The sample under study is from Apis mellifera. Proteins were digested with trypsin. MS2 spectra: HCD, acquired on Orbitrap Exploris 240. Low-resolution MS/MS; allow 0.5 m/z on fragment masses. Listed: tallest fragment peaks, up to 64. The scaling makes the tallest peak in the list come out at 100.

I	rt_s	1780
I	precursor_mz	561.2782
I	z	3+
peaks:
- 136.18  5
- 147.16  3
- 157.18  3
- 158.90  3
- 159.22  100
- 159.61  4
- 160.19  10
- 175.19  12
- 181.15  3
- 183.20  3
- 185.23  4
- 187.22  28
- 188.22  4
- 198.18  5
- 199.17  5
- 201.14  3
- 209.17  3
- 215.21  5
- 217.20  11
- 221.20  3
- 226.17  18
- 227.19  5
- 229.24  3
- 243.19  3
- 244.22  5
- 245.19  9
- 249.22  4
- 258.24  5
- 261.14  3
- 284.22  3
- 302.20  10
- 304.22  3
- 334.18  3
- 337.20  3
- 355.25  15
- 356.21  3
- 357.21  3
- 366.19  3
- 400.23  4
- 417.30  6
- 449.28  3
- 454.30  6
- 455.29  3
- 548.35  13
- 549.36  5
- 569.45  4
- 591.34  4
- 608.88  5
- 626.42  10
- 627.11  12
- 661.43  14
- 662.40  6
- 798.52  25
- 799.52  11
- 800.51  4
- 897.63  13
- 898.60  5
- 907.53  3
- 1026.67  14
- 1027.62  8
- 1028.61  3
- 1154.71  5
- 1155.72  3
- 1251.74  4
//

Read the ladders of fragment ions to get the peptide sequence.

The 3+ precursor at m/z 561.2782 corresponds to a neutral mass of 1680.813 Da.

Stepping through the y ions from the C-terminus, beginning from water plus a proton (19.018):
y1 175.19: +156.17 = R
y2 304.22: +129.03 = E
y3 417.30: +113.08 = L/I
y4 548.35: +131.05 = M
y5 661.43: +113.08 = L/I
y6 798.52: +137.09 = H
y7 897.63: +99.11 = V
y8 1026.67: +129.04 = E
y9 1154.71: +128.04 = K/Q
y10 1251.74: +97.03 = P
Delta mass, final y ion to intact peptide (MH+): 430.08 = an unresolved gap

Stepping through the b ions from the N-terminus, beginning from a proton (1.007):
b ion 187.22: +186.21 = a gap consistent with W, or A + D, or E + G, or S + V
b ion 302.20: +114.98 = D

Joining the ladders at b 302.20 and y 1251.74: 128.89 = E

Combined: [186.21 Da]DEP(K/Q)EVHLMLER. These steps give only the mass of each gap. Read L as L or I.

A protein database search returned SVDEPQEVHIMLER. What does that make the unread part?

186.21 Da is SV, whose residues add up to 186.100.
Whole peptide: calculated 1680.814 Da, measured 1680.813.

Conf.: 0.99
Peak identities: a2+ (159.22) | b2+ (187.22) | y6+ (798.52) | y8+ (1026.67) | y5+ (661.43) | y4+ (548.35) | y7+ (897.63) | y1+ (175.19) | y6+ isotope (799.52) | y10++ (626.42) | b3+ (302.20) | y8+ isotope (1027.62) | y5+ isotope (662.40) | y3+ (417.30) | y7+ isotope (898.60) | y9+ (1154.71) | y4+ isotope (549.36) | y10+ (1251.74) | y2+ (304.22) | y9+ isotope (1155.72) | b3-H2O+ (284.22) | y1-H2O+ (157.18) | y7++ (449.28) | y3++ (209.17)